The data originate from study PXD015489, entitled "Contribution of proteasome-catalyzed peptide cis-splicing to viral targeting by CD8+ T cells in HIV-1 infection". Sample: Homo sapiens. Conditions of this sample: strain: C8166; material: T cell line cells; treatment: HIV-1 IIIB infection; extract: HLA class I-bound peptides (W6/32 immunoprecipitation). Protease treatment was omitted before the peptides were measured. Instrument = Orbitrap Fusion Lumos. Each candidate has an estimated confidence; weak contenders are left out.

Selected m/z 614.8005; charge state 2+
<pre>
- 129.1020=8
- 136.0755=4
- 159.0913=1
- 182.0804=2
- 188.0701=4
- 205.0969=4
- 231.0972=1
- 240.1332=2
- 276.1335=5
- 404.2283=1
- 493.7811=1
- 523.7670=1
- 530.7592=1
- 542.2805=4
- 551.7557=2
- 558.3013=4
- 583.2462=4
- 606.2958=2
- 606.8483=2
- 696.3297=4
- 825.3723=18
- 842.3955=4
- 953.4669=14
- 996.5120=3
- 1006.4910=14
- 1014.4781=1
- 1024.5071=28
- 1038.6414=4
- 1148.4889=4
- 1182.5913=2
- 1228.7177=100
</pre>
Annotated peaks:
y1 +W	205.0969
y2 +A	276.1335
y3 +K	404.2283
b5	583.2462
b6 +L	696.3297
b7 +E	825.3723
b8 +K	953.4669
b9 +A	1024.5071
b9-18	1006.4910
a9	996.5120
immonium W	159.0913
Peptide call: [Gln->pyro-Glu]-QERADLEKAW, 99%
Monoisotopic mass: 1227.5884 Da; Cleavages seen: 5 of 9; Protein: Spectrin alpha chain, non-erythrocytic 1 (SPTAN1, Q13813); Residues: 1425-1434; Species: Homo sapiens; Neutral mass: 1227.586 Da